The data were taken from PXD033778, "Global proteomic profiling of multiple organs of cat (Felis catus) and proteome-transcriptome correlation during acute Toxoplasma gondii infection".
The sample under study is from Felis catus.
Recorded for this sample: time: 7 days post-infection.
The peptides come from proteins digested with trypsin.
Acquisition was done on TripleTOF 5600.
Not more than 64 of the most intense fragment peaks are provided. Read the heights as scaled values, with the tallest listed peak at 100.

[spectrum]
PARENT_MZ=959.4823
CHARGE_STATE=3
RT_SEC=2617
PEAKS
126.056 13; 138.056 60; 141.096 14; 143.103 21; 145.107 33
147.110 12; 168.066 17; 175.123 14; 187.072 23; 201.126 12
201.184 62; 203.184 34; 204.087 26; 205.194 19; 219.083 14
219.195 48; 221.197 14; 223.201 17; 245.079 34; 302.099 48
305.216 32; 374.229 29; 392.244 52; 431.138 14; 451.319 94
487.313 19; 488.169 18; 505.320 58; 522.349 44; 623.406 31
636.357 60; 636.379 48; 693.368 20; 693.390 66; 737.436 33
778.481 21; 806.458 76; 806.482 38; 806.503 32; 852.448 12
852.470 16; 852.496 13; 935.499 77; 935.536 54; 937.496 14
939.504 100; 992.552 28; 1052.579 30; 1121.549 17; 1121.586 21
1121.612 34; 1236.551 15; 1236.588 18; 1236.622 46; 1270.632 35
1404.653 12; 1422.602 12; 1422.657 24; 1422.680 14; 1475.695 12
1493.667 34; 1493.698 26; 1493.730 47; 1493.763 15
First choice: (itraq8)-SIMGLEGEDEGAISMLSDNTAK(itraq8) (99%)
PTMs: an iTRAQ 8-plex tag on the N-terminus and an iTRAQ 8-plex tag on K22 | Chemical formula: C106[13C]14H202N30[15N]2O44S2 | Precursor error: -5.3 ppm | Intensity explained: 49% | Backbone bonds with an ion: 18 of 21 | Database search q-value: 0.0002 | Source protein: Sec1 family domain containing 1 (SCFD1, A0ABI7YZY4) | Residues the ladder does not order: E10-G11, I13-M15
Fragment annotation: 187.072 [EG internal], 245.079 [ED internal], 302.099 [GED internal], 392.244 [b1+], 431.138 [EGED internal], 451.319 [y1+], 487.313 [b2-H2O+], 505.320 [b2+], 522.349 [y2+], 623.406 [y3+], 636.379 [b3+], 693.390 [b4+], 737.436 [y4+], 778.481 [a5+], 806.482 [b5+], 852.470 [y5+], 935.499 [b6+], 939.504 [y6+], 992.552 [b7+], 1052.579 [y7+], 1121.586 [b8+], 1236.622 [b9+], 1404.653 [b11-H2O+], 1422.680 [b11+], 1475.695 [b12-H2O+], 1493.698 [b12+]